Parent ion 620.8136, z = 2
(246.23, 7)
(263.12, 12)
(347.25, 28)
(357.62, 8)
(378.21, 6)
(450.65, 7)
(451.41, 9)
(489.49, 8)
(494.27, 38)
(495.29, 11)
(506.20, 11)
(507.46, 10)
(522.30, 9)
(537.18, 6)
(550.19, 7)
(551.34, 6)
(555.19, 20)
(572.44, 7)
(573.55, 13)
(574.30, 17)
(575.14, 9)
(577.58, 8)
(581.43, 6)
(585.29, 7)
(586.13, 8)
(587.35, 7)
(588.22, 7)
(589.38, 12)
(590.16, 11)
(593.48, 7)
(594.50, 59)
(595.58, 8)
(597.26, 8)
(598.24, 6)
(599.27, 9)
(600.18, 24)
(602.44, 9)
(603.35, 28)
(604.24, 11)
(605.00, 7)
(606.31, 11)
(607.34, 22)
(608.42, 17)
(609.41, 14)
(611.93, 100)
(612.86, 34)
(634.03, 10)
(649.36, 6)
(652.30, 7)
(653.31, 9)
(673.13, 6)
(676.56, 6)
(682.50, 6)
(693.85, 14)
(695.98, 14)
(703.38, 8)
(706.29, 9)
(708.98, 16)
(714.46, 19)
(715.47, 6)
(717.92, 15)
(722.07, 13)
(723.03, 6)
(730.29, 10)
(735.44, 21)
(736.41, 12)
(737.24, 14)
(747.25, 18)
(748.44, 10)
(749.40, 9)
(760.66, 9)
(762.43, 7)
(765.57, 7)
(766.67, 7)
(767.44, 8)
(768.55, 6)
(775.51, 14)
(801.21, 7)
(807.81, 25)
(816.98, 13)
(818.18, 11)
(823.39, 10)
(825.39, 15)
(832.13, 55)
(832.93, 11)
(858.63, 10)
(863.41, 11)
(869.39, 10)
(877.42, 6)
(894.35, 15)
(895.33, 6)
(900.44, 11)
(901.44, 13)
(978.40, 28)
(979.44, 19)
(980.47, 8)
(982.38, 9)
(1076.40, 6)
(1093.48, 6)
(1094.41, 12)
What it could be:
1. FDDQQLFTVK - 0.99
Mods: none
Formula: C57H85N13O18
Calculated monoisotopic mass: 1239.6136 Da
Error: -0.7 ppm
Matched intensity: 30%
Backbone bonds with an ion: 9 of 9
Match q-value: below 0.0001
Observed mass: 1239.613 Da
Fragment annotation: y2 (246.23), b2 (263.12), y3 (347.25), b3 (378.21), y4 (494.27), y4+i (495.29), b4 (506.20), y5-18 (589.38), y5 (607.34), parent-18^2 (611.93), b6-17 (730.29), y6 (735.44), y6+i (736.41), b6 (747.25), b6+i (748.44), y7 (863.41), b7-17 (877.42), b7 (894.35), b7+i (895.33), y8 or b8-17 (978.40), y9 (1093.48), b9 (1094.41)

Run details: Biological source: Magallana gigas. Sample conditions: material: gill mitochondria; extract: phosphoprotein-enriched mitochondrial proteins. The proteins had been digested by trypsin. The fragment scans are low resolution (about ±0.5 m/z).